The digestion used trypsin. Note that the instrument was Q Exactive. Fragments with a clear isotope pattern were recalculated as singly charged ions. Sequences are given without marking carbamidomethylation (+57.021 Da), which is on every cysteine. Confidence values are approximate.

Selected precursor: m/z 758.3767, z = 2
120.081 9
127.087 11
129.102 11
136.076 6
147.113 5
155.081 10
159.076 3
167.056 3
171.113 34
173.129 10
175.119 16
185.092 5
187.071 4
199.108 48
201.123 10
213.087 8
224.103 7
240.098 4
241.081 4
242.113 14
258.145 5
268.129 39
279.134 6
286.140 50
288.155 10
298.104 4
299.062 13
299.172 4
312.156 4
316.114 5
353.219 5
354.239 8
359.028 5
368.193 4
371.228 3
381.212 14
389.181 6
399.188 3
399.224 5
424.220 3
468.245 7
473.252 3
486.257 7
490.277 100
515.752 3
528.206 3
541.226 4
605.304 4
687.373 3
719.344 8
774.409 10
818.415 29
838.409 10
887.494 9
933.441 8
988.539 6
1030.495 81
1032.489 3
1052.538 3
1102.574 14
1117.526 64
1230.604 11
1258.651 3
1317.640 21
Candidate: (+26)-TASISPDVNDPAFR
Assignment confidence: more likely than not, 80%
Measured neutral mass: 1514.739 Da
Peak assignments: 490.28 y4 | 1030.50 y9 | 1117.53 y10 | 286.14 b3 | 199.11 b2 | 268.13 b3-H2O | 171.11 a2 | 818.42 y7 | 1317.64 y12 | 175.12 y1 | 381.21 b4-H2O | 1230.60 y11 | 288.16 internal SIS | 201.12 internal SI | 173.13 internal SI-CO | 120.08 imm(F) | 213.09 internal PD | 719.34 y6 | 933.44 y8 | 486.26 b5 | 468.25 b5-H2O | 185.09 internal SP | 258.15 a3 | 399.22 b4 | 312.16 internal PDV | 541.23 internal PDVND | 605.30 y5 | 159.08 internal AS | 371.23 a4 | 399.19 internal SPDV | 515.75 y9(2+) | 473.25 y4-NH3